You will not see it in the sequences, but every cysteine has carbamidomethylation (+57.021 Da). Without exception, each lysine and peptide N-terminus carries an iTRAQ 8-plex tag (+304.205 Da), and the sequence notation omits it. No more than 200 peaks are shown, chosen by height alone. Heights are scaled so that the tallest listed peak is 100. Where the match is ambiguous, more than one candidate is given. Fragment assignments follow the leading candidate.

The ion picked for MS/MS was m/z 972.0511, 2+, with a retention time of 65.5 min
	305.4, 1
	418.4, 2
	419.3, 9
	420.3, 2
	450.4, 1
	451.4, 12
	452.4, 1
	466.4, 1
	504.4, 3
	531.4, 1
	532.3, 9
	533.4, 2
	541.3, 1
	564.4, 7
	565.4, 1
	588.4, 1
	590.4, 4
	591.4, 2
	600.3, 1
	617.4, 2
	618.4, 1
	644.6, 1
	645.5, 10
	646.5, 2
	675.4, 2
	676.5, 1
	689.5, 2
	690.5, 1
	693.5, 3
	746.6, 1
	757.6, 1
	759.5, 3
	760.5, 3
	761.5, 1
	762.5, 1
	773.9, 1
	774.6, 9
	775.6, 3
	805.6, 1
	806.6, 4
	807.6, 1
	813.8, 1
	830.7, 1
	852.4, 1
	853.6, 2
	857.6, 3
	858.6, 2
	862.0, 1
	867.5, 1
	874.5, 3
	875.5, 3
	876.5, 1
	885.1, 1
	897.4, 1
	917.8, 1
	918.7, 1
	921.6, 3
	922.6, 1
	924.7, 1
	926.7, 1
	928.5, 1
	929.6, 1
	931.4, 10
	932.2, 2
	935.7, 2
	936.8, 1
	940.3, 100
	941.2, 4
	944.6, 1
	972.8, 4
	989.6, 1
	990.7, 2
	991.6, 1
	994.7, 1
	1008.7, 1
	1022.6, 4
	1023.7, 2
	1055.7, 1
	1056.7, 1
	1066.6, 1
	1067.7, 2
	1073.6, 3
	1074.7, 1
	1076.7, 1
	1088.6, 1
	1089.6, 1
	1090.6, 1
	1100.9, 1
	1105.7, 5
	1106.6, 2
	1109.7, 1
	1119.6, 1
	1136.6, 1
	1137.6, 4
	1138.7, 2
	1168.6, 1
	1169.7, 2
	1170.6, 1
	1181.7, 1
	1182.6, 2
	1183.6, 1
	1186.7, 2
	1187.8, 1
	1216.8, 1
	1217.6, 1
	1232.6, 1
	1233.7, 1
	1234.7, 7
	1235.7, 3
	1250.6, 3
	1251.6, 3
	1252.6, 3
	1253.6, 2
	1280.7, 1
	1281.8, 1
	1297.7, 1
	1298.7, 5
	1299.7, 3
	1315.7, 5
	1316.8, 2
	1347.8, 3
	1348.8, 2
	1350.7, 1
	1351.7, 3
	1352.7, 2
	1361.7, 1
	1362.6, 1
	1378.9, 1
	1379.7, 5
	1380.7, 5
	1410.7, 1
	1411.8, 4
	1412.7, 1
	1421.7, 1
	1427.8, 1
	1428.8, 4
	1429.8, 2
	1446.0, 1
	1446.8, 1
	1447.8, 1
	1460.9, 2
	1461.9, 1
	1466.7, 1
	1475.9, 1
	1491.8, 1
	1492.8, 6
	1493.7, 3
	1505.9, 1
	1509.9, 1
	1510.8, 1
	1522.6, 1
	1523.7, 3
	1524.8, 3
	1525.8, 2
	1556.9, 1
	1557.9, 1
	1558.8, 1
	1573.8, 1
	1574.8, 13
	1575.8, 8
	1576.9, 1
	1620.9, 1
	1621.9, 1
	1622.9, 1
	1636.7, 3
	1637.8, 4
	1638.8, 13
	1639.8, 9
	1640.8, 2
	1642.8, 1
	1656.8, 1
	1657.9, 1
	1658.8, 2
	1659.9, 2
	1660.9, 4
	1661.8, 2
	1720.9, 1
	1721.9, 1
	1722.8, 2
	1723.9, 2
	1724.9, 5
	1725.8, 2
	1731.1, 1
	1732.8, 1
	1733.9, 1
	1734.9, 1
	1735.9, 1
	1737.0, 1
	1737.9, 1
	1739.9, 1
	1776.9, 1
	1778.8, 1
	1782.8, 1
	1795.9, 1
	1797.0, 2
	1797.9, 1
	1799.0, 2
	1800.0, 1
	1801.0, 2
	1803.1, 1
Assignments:
451.4 → y1
564.4 → y2
693.5 → y3
806.6 → y4
935.7 → y5
1022.6 → y6
1169.7 → y7
1298.7 → y8
1411.8 → y9
419.3 → b1
532.3 → b2
645.5 → b3
774.6 → b4
921.6 → b5
1137.6 → b7
1250.6 → b8
1379.7 → b9
1492.8 → b10
504.4 → a2
617.4 → a3
420.3 → b1 13C
452.4 → y1 13C
533.4 → b2 13C
565.4 → y2 13C
646.5 → b3 13C
775.6 → b4 13C
807.6 → y4 13C
922.6 → b5 13C
936.8 → y5 13C
1023.7 → y6 13C
1138.7 → b7 13C
1170.6 → y7 13C
1251.6 → b8 13C
1299.7 → y8 13C
1380.7 → b9 13C
1412.7 → y9 13C
1493.7 → b10 13C
Proposed peptide: NLIEM(ox)SELEIK
Chance of being right: 99%
Elemental formula: C71[13C]14H147N19[15N]2O27S | Mass error: -1.5 ppm

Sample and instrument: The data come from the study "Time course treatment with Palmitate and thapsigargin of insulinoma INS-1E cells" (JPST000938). organism=Rattus rattus. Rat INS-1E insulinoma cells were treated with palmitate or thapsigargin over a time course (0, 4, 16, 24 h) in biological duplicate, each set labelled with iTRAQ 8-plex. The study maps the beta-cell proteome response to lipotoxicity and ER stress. Sample details: material: INS-1E insulinoma cells; strain: INS-1E. Enzyme: trypsin. Setup: LTQ Orbitrap Velos, CID. Fragment masses are of low resolution, good to about 0.5 m/z.